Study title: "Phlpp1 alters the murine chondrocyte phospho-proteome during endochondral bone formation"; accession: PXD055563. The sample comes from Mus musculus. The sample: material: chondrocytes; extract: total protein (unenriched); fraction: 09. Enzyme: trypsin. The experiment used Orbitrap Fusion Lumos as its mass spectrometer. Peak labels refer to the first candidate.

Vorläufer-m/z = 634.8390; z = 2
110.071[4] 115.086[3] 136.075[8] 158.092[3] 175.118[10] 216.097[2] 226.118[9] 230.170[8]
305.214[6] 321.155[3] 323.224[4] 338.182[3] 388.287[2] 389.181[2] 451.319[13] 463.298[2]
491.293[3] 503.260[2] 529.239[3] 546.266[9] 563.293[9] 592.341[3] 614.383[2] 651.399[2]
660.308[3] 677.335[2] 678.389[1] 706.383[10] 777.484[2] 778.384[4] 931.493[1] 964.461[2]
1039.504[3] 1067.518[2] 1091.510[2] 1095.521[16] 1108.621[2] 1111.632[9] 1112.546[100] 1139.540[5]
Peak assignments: 175.118 y1, 338.182 y2, 563.293 y4, 677.335 y5, 778.384 y6, 491.293 b1, 592.341 b2, 706.383 b3, 931.493 b5, 158.092 y1-NH3, 321.155 y2-NH3, 546.266 y4-NH3, 660.308 y5-NH3, 463.298 a1, 678.389 a3, 389.181 internal PQY, 136.075 imm(Y), 305.214 cleaved tag
Likeliest peptide: (+304.21)-WTNPQYR (prob. 99%)
Modifications: a TMTpro tag on the N-terminus; Chemical formula: C52[13C]7H86N14[15N]2O15; Calculated monoisotopic mass: 1267.6634 Da; Observed mass: 1267.663 Da; Order not shown by the fragments: P4-Q5